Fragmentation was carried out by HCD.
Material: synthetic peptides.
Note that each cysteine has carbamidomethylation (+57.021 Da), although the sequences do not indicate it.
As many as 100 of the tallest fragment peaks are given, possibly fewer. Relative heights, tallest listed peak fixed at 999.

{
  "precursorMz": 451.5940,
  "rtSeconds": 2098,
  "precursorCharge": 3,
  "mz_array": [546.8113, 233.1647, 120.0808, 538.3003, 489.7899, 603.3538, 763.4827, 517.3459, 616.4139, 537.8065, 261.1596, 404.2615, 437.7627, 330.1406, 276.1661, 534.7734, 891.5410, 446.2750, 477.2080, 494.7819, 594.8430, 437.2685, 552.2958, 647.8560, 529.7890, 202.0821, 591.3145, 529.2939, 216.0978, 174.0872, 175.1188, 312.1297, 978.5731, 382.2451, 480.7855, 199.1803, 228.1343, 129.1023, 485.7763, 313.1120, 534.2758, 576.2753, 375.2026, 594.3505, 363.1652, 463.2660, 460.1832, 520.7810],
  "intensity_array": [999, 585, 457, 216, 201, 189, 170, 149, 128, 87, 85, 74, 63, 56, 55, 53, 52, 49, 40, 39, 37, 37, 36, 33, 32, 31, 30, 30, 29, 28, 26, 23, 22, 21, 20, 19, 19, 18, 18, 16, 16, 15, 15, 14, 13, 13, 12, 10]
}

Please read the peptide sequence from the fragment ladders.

With m/z 451.5940 and charge 3+, the precursor has a neutral mass of 1351.760 Da.

y series, C-terminal residue first, counted from water plus a proton (19.018):
y1 175.1188: +156.1010 = R
y2 276.1661: +101.0473 = T
y3 404.2615: +128.0954 = K
y4 517.3459: +113.0844 = L/I
y5 616.4139: +99.0680 = V
y6 763.4827: +147.0688 = F
y7 891.5410: +128.0583 = Q
y8 978.5731: +87.0321 = S
Subtracting the last y ion from MH+: 374.19 = an open gap

b ions read from the N-terminal end; the starting point is a proton (1.007):
b2 261.1596: +260.1523 = a gap consistent with F + L/I
b3 375.2026: +114.0430 = N

From these steps alone: [260.1523]NSQFVLKTR. Mass does not tell L from I, so L stands for either.

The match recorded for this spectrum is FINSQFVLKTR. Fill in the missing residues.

- FI: calculated 260.152, observed 260.1523
Total: 1351.761 Da calculated, 1351.760 Da from the precursor.

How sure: 99%
Ion assignments:
y1: 175.1188
y2: 276.1661
y3: 404.2615
y4: 517.3459
y5: 616.4139
y6: 763.4827
y6++: 382.2451
y7: 891.5410
y7++: 446.2750
y8: 978.5731
y8++: 489.7899
y9++: 546.8113
y10++: 603.3538
b2: 261.1596
b3: 375.2026
y7-H2O++: 437.2685
y7-NH3++: 437.7627
y8-H2O++: 480.7855
y9-H2O++: 537.8065
y9-NH3++: 538.3003
y10-H2O++: 594.3505
y10-NH3++: 594.8430
a2: 233.1647
int. NS-CO: 174.0872
int. NS: 202.0821
int. SQ: 216.0978
int. IN: 228.1343
int. NSQ-H2O: 312.1297
int. NSQ: 330.1406
int. SQF: 363.1652
int. NSQF: 477.2080
immonium F: 120.0808